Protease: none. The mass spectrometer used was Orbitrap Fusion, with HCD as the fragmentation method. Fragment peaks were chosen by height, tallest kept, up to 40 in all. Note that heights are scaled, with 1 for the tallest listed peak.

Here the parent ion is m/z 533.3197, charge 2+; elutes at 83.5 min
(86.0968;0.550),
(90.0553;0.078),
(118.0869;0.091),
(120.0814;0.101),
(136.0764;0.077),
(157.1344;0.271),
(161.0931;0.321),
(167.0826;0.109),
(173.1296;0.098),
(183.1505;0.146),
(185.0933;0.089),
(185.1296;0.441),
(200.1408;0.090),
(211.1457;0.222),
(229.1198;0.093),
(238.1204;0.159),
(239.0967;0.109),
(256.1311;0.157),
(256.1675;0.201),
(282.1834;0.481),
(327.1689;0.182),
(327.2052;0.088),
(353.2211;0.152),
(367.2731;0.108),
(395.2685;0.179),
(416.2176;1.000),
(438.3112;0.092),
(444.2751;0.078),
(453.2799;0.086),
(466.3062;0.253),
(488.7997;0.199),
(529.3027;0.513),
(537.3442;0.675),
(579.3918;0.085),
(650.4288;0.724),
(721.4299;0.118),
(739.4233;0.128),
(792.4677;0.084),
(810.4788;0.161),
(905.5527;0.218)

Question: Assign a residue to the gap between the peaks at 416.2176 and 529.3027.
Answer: They sit 113.0851 apart, and that matches leucine or isoleucine (L/I) (residue mass 113.0841).

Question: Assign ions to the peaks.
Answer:
  86.10 imm. L/I
  90.06 y1+
  157.13 a2+
  161.09 y2+
  167.08 int. PS-H2O
  183.15 int. PL-CO
  185.09 int. PS
  185.13 b2+
  211.15 int. PL
  238.12 int. PSA-H2O
  256.13 int. PSA
  256.17 b3+
  282.18 int. LAP
  327.17 int. PSAA
  353.22 b4+
  395.27 int. LAPL
  416.22 y5+
  438.31 a5+
  466.31 b5+
  529.30 y6+
  537.34 b6+
  650.43 b7+
  792.47 y9-H2O+
  810.48 y9+
  905.55 b10+

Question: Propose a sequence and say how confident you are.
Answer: ALAPLAIPSAAA [99%]